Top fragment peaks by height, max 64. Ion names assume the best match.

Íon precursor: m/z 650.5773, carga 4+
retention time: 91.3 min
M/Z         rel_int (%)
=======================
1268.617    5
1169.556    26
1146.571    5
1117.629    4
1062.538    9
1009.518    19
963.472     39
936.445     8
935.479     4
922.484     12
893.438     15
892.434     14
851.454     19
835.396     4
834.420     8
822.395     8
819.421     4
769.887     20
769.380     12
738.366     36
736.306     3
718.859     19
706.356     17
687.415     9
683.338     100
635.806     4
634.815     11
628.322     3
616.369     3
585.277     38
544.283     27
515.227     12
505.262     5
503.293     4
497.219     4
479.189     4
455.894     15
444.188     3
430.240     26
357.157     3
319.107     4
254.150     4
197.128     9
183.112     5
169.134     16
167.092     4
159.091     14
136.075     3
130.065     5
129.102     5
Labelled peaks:
430.240 y_4+
544.283 y_5+ +N
738.366 y_6+ +H[+57.0215]
851.454 y_7+ +I
922.484 y_8+ +A
1009.518 y_9+ +S
505.262 y_9++
1169.556 y_10+ +C[+57.0215]
585.277 y_10++
1268.617 y_11+ +V
634.815 y_11++
683.338 y_12++ +P
455.894 y_12+++
718.859 y_13++ +A
769.380 y_14++ +T
706.356 b_5+
892.434 b_6+ +W
963.472 b_7+ +A
1062.538 b_8+ +V
834.420 y_7-NH3+
1146.571 b_9-NH3+
935.479 a_7+
169.134 internal PV-CO
197.128 internal PV
319.107 internal C[+57.0215]SA
357.157 internal PVC[+57.0215]
444.188 internal PVC[+57.0215]S
515.227 internal PVC[+57.0215]SA
136.075 imm Y
159.091 imm W
769.887 y_14++ 13C
893.438 b_6+ 13C
Peptide: KVWYEWAVTAPVC[+57.0215]SAIH[+57.0215]NPTGR
Estimated probability: 0.90
Next best: none
Modified residues: carbamidomethylation on C13 and carbamidomethylation on H17; Theoretical neutral mass: 2598.2802 Da; Precursor error: -0.0 ppm; Explained intensity: 87%; Bond coverage: 14 of 21; Protein: Protein arginine N-methyltransferase 5 (PRMT5, O14744); Protein's organism: Homo sapiens; Observed mass: 2598.280 Da; Order taken from the database: K1-E5, P19-R22

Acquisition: The origin of the sample is Homo sapiens. Sample conditions: strain: HepG2; material: cell lysate; extract: anti-Flag pull-down; time: 24 h after adenovirus. Proteolytic enzyme: trypsin. Fragment spectra were generated by HCD and measured on Orbitrap Fusion.